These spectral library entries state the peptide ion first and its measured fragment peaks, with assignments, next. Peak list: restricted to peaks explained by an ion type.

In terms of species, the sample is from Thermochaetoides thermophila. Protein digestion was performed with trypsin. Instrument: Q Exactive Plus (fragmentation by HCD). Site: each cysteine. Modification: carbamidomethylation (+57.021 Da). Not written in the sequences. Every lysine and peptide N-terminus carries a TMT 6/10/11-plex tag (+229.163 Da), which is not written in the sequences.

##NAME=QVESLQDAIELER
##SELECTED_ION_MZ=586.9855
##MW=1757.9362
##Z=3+
  peak_mz:101.071; y:114; assignment:immonium Q
  peak_mz:102.055; y:67; assignment:immonium E
  peak_mz:175.119; y:202; assignment:y1
  peak_mz:215.138; y:36; assignment:internal-IE-CO
  peak_mz:230.169; y:148; assignment:intact tag
  peak_mz:242.149; y:50; assignment:internal-LQ
  peak_mz:243.133; y:55; assignment:internal-IE
  peak_mz:244.092; y:129; assignment:internal-QD
  peak_mz:304.161; y:58; assignment:y2
  peak_mz:357.176; y:43; assignment:internal-LQD
  peak_mz:358.227; y:150; assignment:b1
  peak_mz:400.219; y:33; assignment:y3-NH3
  peak_mz:417.244; y:177; assignment:y3
  peak_mz:457.296; y:271; assignment:b2
  peak_mz:478.245; y:107; assignment:y8-H2O^2
  peak_mz:528.275; y:58; assignment:y4-H2O
  peak_mz:546.287; y:476; assignment:y4
  peak_mz:558.347; y:57; assignment:a3
  peak_mz:655.360; y:495; assignment:b4-H2O
  peak_mz:659.370; y:414; assignment:y5
  peak_mz:673.370; y:1000; assignment:b4
  peak_mz:730.408; y:385; assignment:y6
  peak_mz:758.461; y:114; assignment:a5
  peak_mz:768.445; y:115; assignment:b5-H2O
  peak_mz:786.455; y:394; assignment:b5
  peak_mz:827.422; y:34; assignment:y7-H2O
  peak_mz:828.413; y:33; assignment:y7-NH3
  peak_mz:845.434; y:757; assignment:y7
  peak_mz:914.512; y:45; assignment:b6
  peak_mz:955.480; y:45; assignment:y8-H2O
  peak_mz:956.467; y:221; assignment:y8-NH3
  peak_mz:973.493; y:283; assignment:y8
  peak_mz:1029.540; y:91; assignment:b7
  peak_mz:1100.581; y:78; assignment:b8
Reliability: 0.99

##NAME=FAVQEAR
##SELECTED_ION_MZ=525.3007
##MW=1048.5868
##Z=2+
  peak_mz:112.087; y:60; assignment:immonium R-NH3
  peak_mz:158.092; y:168; assignment:y1-NH3
  peak_mz:171.112; y:35; assignment:internal-AV
  peak_mz:175.118; y:547; assignment:y1
  peak_mz:229.129; y:148; assignment:y2-NH3
  peak_mz:230.170; y:504; assignment:intact tag
  peak_mz:246.155; y:1000; assignment:y2
  peak_mz:258.108; y:49; assignment:internal-QE
  peak_mz:349.243; y:93; assignment:a1
  peak_mz:375.198; y:33; assignment:y3
  peak_mz:377.238; y:193; assignment:b1
  peak_mz:420.280; y:41; assignment:a2
  peak_mz:448.274; y:364; assignment:b2
  peak_mz:486.229; y:33; assignment:y4-NH3
  peak_mz:503.257; y:53; assignment:y4
  peak_mz:516.294; y:61; assignment:prec-H2O^2
  peak_mz:519.348; y:58; assignment:a3
  peak_mz:547.343; y:549; assignment:b3
  peak_mz:602.324; y:103; assignment:y5
  peak_mz:647.408; y:55; assignment:a4
  peak_mz:673.361; y:320; assignment:y6
  peak_mz:675.402; y:500; assignment:b4
  peak_mz:776.444; y:267; assignment:a5
  peak_mz:787.419; y:40; assignment:b5-NH3
  peak_mz:804.445; y:921; assignment:b5
  peak_mz:847.484; y:35; assignment:a6
  peak_mz:875.487; y:163; assignment:b6
Reliability: 0.99

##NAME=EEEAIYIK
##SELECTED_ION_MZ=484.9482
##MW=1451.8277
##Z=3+
  peak_mz:102.055; y:10; assignment:immonium E
  peak_mz:136.075; y:463; assignment:immonium Y
  peak_mz:230.170; y:99; assignment:intact tag
  peak_mz:245.183; y:14; assignment:y2^2
  peak_mz:249.159; y:114; assignment:internal-IY-CO
  peak_mz:277.154; y:19; assignment:internal-IY
  peak_mz:359.212; y:36; assignment:b1
  peak_mz:376.274; y:722; assignment:y1
  peak_mz:460.260; y:12; assignment:a2
  peak_mz:488.254; y:80; assignment:b2
  peak_mz:489.358; y:528; assignment:y2
  peak_mz:589.301; y:51; assignment:a3
  peak_mz:617.297; y:476; assignment:b3
  peak_mz:652.422; y:454; assignment:y3
  peak_mz:660.339; y:136; assignment:a4
  peak_mz:688.333; y:1000; assignment:b4
  peak_mz:765.510; y:22; assignment:y4
  peak_mz:773.423; y:82; assignment:a5
  peak_mz:801.418; y:433; assignment:b5
  peak_mz:936.485; y:17; assignment:a6
  peak_mz:964.481; y:89; assignment:b6
Reliability: 0.99

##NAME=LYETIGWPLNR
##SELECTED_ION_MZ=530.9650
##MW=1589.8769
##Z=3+
  peak_mz:102.055; y:17; assignment:immonium E
  peak_mz:136.075; y:16; assignment:immonium Y
  peak_mz:159.091; y:547; assignment:immonium W
  peak_mz:175.118; y:86; assignment:y1
  peak_mz:183.149; y:39; assignment:internal-PL-CO
  peak_mz:211.144; y:26; assignment:internal-PL
  peak_mz:216.113; y:78; assignment:internal-GW-CO
  peak_mz:230.169; y:48; assignment:intact tag
  peak_mz:244.107; y:69; assignment:internal-GW
  peak_mz:250.152; y:196; assignment:y4^2
  peak_mz:272.134; y:62; assignment:y2-NH3
  peak_mz:289.161; y:51; assignment:y2
  peak_mz:315.258; y:34; assignment:a1
  peak_mz:325.186; y:27; assignment:internal-PLN
  peak_mz:334.677; y:19; assignment:y5-NH3^2
  peak_mz:341.160; y:12; assignment:internal-GWP
  peak_mz:343.253; y:126; assignment:b1
  peak_mz:385.217; y:17; assignment:y3-NH3
  peak_mz:402.245; y:140; assignment:y3
  peak_mz:478.323; y:20; assignment:a2
  peak_mz:481.286; y:12; assignment:y4-H2O
  peak_mz:482.271; y:114; assignment:y4-NH3
  peak_mz:499.297; y:1000; assignment:y4
  peak_mz:506.316; y:158; assignment:b2
  peak_mz:607.364; y:55; assignment:a3
  peak_mz:635.359; y:404; assignment:b3
  peak_mz:668.350; y:15; assignment:y5-NH3
  peak_mz:685.376; y:143; assignment:y5
  peak_mz:708.411; y:92; assignment:a4
  peak_mz:718.396; y:264; assignment:b4-H2O
  peak_mz:725.372; y:15; assignment:y6-NH3
  peak_mz:736.406; y:685; assignment:b4
  peak_mz:742.398; y:609; assignment:y6
  peak_mz:821.496; y:58; assignment:a5
  peak_mz:831.480; y:47; assignment:b5-H2O
  peak_mz:849.490; y:120; assignment:b5
  peak_mz:855.480; y:44; assignment:y7
  peak_mz:888.502; y:22; assignment:b6-H2O
  peak_mz:906.511; y:481; assignment:b6
  peak_mz:956.527; y:12; assignment:y8
Reliability: 0.99